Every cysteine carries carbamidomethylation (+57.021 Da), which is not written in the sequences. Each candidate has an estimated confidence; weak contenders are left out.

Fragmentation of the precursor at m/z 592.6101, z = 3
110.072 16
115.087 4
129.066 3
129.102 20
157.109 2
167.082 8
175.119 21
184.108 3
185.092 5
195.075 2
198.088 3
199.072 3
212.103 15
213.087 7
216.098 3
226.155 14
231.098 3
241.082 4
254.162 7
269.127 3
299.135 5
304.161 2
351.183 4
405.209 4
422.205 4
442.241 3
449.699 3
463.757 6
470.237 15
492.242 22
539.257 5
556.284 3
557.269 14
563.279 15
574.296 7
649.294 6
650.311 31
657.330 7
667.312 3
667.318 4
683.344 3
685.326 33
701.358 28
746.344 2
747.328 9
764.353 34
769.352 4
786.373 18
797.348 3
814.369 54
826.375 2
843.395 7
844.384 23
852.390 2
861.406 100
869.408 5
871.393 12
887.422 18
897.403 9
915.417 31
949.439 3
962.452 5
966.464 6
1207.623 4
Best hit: RPSESQETPNSASTER (near certain, 99%)
Error: +0.2 ppm; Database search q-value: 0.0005; Observed mass: 1774.808 Da; Residues whose order the peaks leave open: R1-P2, S3-E4
Fragment assignments: 157.109 y1-H2O, 167.082 internal PS-H2O, 175.119 y1, 184.108 internal PN-CO, 185.092 internal PS, 198.088 internal SQ-H2O, 212.103 internal PN, 213.087 internal ET-H2O, 216.098 internal SQ, 231.098 internal ET, 254.162 b2, 299.135 internal PNS, 304.161 y2, 405.209 y3, 422.205 y8-H2O++, 442.241 a4, 449.699 b8-NH3++, 470.237 b4, 492.242 y4, 539.257 b5-H2O, 557.269 b5, 563.279 y5, 650.311 y6, 657.330 a6, 667.318 b6-H2O, 685.326 b6, 746.344 y7-H2O, 747.328 y7-NH3, 764.353 y7, 786.373 a7, 797.348 b7-NH3, 814.369 b7, 843.395 y8-H2O, 844.384 y8-NH3, 861.406 y8, 887.422 a8, 897.403 b8-H2O, 915.417 b8, 962.452 y9

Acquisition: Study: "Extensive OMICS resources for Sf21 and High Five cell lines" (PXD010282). The study's record names Spodoptera frugiperda and Trichoplusia ni. Experimental condition: strain: Sf21; material: cells; extract: tryptic peptides, high pH reversed-phase prefractionated; method: MaxQuant Andromeda peak list, HCD FTMS. Digestion: trypsin. Fragments with a clear isotope pattern were recalculated as singly charged ions.